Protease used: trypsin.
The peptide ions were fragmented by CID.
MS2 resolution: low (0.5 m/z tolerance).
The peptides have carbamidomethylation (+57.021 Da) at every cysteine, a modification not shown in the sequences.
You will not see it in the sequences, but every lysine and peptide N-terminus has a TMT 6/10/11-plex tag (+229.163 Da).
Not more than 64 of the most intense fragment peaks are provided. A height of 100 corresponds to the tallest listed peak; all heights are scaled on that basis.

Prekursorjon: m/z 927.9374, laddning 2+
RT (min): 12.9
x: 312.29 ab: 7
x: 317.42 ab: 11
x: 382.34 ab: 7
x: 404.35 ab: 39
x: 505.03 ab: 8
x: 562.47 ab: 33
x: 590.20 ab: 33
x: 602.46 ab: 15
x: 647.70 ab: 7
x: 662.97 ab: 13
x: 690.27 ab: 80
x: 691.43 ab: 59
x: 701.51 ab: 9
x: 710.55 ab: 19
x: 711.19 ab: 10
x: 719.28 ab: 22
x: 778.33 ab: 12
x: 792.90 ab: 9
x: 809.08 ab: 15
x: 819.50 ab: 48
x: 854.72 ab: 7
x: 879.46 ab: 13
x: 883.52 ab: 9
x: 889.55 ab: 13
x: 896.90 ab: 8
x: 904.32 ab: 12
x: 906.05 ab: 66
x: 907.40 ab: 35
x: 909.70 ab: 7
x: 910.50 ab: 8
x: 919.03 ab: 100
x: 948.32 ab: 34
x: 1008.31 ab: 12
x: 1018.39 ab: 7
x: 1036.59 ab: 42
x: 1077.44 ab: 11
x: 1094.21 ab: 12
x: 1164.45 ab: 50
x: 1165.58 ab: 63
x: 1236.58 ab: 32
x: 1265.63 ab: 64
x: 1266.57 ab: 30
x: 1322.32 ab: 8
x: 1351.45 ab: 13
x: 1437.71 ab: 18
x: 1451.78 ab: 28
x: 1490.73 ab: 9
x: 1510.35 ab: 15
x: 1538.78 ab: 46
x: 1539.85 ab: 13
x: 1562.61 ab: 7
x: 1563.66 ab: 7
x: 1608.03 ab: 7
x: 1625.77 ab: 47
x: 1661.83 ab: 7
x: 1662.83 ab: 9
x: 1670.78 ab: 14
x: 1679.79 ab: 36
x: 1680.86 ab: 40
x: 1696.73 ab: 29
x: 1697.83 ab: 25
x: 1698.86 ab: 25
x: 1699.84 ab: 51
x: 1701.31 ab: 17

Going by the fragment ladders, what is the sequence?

Given a precursor m/z of 927.9374 and a charge of 2+, the neutral mass equals 1853.860 Da.

The y series is read from the C-terminus and starts from water plus a proton (19.018):
y 690.27: +671.25 = a gap of unknown composition
y 819.50: +129.23 = E
y 948.32: +128.82 = E
y 1077.44: +129.12 = E
y 1164.45: +87.01 = S
y 1265.63: +101.18 = T
y 1451.78: +186.15 = W
y 1538.78: +87.00 = S
Step from the final y ion to the whole peptide (MH+): 316.09 = S with the terminal +229.16

b series (read from the N-terminus; start 1.007, a proton):
b1 317.42: +316.41 = S with the terminal +229.16
b2 404.35: +86.93 = S
b3 590.20: +185.85 = W
b5 778.33: +188.13 = a gap that could be G + M, or S + T
b6 907.40: +129.07 = E
b7 1036.59: +129.19 = E
b8 1165.58: +128.99 = E
b9 1236.58: +71.00 = A
b11 1437.71: +201.13 = a gap that could be N + S
b 1680.86: +243.15 = a gap that could be D + Q, or E + N, or G + W, or R + S
Final b -> MH+ less water: 156.00 = R

These singly charged ions give only part of the sequence: SSWTSEEEA<201.13><243.15>R.

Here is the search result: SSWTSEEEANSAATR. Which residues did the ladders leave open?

201.13 = NS (calculated 201.075)
243.15 = AAT (calculated 243.122)
The peptide's calculated mass is 1853.859 Da.

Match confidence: 0.99
Interpreted peaks: 317.42 is b1, 404.35 is b2, 562.47 is a3, 590.20 is b3, 690.27 is y7, 778.33 is b5, 819.50 is y8, 879.46 is a6, 889.55 is b6-H2O, 907.40 is b6, 919.03 is p-H2O++, 948.32 is y9, 1018.39 is b7-H2O, 1036.59 is b7, 1077.44 is y10, 1164.45 is y11, 1165.58 is b8, 1236.58 is b9, 1265.63 is y12, 1266.57 is y12 isotope, 1437.71 is b11, 1451.78 is y13, 1490.73 is b12-H2O, 1538.78 is y14, 1539.85 is y14 isotope, 1562.61 is b13-NH3, 1563.66 is b13-NH3 isotope, 1662.83 is b14-H2O, 1680.86 is b14